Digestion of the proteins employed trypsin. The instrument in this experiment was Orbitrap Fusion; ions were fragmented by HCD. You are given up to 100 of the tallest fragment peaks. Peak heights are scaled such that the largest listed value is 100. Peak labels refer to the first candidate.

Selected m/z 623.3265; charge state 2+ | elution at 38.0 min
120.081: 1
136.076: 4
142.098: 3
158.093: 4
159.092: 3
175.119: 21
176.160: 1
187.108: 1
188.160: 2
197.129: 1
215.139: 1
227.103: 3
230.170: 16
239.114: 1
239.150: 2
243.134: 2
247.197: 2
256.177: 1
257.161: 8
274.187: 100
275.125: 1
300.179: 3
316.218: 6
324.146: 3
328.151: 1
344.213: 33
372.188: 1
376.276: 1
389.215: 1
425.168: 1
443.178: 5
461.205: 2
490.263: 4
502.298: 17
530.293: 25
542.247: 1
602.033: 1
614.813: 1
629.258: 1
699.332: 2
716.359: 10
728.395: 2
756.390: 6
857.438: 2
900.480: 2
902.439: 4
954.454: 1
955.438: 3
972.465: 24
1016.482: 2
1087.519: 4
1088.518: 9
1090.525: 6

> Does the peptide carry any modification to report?
Yes, the peptide carries a TMT 6/10/11-plex tag on the N-terminus.

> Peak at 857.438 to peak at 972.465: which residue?
They sit 115.027 apart, and that matches aspartate (D) (residue mass 115.027).

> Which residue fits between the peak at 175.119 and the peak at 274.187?
Observed 99.068, residue mass 99.068, matched to valine (V).

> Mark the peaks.
175.119 -> y1, 274.187 -> y2, 389.215 -> y3, 490.263 -> y4, 716.359 -> y6, 902.439 -> y7, 344.213 -> b1, 530.293 -> b2, 756.390 -> b4, 857.438 -> b5, 972.465 -> b6, 158.093 -> y1-NH3, 256.177 -> y2-H2O, 257.161 -> y2-NH3, 372.188 -> y3-NH3, 699.332 -> y6-NH3, 954.454 -> b6-H2O, 955.438 -> b6-NH3, 316.218 -> a1, 502.298 -> a2, 728.395 -> a4, 614.813 -> parent-NH3++, 227.103 -> internal PE, 328.151 -> internal PET, 443.178 -> internal PETD, 542.247 -> internal PETDV, 159.092 -> imm. W, 230.170 -> whole tag

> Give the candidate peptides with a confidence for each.
1. (+229.16)-NWPETDVR	99%

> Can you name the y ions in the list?
y1, y2, y3, y4, y6 and y7.

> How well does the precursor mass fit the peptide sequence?
The m/z calculates to 623.3249, so the error is +2.6 ppm.

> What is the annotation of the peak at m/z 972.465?
Assignment for m/z 972.465: b6, i.e. the first 6 residues (NWPETD), charge 1+.